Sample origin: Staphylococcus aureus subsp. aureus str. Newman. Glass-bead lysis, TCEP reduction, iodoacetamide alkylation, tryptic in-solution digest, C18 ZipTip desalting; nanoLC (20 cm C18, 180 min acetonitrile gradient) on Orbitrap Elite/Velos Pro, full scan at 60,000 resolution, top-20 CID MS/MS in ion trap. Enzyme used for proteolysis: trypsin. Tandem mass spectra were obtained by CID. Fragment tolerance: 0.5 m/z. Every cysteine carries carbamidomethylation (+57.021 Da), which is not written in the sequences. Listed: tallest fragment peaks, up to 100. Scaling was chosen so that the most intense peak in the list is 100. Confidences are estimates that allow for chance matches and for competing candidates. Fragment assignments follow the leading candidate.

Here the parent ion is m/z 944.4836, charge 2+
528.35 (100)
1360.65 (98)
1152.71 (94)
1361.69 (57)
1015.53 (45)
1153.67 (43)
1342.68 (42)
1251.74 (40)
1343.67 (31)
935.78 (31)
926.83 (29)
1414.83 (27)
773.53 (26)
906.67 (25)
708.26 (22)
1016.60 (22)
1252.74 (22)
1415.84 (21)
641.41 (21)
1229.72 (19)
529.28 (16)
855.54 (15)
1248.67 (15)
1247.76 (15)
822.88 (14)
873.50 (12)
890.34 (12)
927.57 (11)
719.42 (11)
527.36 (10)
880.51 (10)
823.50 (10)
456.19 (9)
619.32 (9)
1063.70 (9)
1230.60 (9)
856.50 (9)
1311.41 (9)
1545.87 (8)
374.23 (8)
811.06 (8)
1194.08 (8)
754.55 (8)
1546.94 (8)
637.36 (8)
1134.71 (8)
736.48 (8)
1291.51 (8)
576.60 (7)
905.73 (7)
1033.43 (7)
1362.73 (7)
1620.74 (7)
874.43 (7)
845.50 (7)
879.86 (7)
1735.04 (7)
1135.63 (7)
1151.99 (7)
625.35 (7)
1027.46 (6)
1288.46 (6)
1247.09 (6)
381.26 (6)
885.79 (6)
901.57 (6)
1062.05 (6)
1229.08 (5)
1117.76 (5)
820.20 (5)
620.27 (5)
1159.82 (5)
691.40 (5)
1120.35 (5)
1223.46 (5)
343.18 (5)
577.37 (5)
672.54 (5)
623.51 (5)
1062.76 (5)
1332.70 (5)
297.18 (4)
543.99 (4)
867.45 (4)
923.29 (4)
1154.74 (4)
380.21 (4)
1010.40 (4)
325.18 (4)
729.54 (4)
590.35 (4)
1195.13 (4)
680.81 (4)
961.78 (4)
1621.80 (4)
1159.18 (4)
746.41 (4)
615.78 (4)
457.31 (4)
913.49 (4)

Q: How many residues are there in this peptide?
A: A total of 15 residues.

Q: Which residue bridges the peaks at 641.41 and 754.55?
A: The gap amounts to 113.14; the matching residue is leucine or isoleucine (L/I) at residue mass 113.08.

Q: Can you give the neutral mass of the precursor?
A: 1886.953 Da. Working: subtract the proton mass 1.00728 from the m/z, then multiply by 2.

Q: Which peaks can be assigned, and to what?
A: 528.35 y4; 641.41 y5; 754.55 y6; 855.54 y7; 1015.53 y8; 1152.71 y9; 1251.74 y10; 1414.83 y11; 1545.87 y12; 773.53 y12 2+; 822.88 y13 2+; 343.18 b3; 637.36 b5; 873.50 b7; 1033.43 b8; 1360.65 b11; 1620.74 b13; 811.06 b13 2+; 623.51 y5-H2O; 1134.71 y9-H2O; 325.18 b3-H2O; 456.19 b4-H2O; 619.32 b5-H2O; 719.42 b6-NH3; 1342.68 b11-H2O; 845.50 a7; 1332.70 a11; 708.26 a6 or y11 2+; 935.78 prec-H2O 2+; 529.28 y4 isotope; 856.50 y7 isotope; 874.43 b7 isotope; 1016.60 y8 isotope; 1153.67 y9 isotope; 1252.74 y10 isotope; 1343.67 b11-H2O isotope; 1361.69 b11 isotope; 1415.84 y11 isotope; 1546.94 y12 isotope; 1621.80 b13 isotope

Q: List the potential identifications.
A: ENVMYVHCTLLPYIK(+8), 99%

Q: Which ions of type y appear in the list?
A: y4, y5, y6, y7, y8, y9, y10, y11, y12 and y13.

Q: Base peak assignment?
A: m/z 528.35: y4, the last 4 residues (PYIK), charge 1+.

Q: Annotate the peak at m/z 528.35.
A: That peak, m/z 528.35, is y4: the last 4 residues (PYIK), charge 1+.